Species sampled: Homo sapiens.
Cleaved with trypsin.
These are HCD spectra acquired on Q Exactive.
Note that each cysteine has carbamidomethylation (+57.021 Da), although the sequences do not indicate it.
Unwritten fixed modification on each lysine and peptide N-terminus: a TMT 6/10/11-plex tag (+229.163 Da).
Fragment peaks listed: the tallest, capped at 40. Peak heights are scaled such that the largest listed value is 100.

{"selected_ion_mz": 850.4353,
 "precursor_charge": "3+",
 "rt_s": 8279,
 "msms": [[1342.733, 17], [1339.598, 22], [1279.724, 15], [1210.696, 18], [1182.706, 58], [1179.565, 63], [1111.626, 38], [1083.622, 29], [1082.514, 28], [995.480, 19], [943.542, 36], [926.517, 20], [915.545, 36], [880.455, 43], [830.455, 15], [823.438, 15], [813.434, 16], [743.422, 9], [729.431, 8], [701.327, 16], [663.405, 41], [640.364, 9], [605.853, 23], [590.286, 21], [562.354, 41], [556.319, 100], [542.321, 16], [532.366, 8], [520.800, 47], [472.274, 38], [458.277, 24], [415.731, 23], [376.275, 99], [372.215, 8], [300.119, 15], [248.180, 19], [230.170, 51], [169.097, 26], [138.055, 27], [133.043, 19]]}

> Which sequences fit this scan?
  REVESLPAVCPSDGCTWK: 0.99

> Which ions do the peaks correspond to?
b8++ 556.32; y1 376.28; y8 1179.57; a9 1182.71; cleaved tag 230.17; b7++ 520.80; y5 880.46; y2 562.35; y3 663.41; b6++ 472.27; b8 1111.63; b6 943.54; a6 915.55; y7 1082.51; internal-PA 169.10; b9++ 605.85; b5++ 415.73; y9 1339.60; y8++ 590.29; b6-NH3 926.52; immonium C(cam) 133.04; y6 995.48; b9 1210.70; b5-NH3 813.43; b5 830.46; internal-PSD 300.12; y4 823.44; b4 743.42; b4++ 372.22

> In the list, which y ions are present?
y1, y2, y3, y4, y5, y6, y7, y8 and y9.

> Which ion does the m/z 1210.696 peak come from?
The m/z 1210.696 peak is b9, meaning the first 9 residues (REVESLPAV), charge 1+.

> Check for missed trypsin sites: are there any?
The sequence shows 1: after R1.

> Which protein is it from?
TNF receptor-associated factor 2 (TRAF2, Q12933), residues 98 to 115.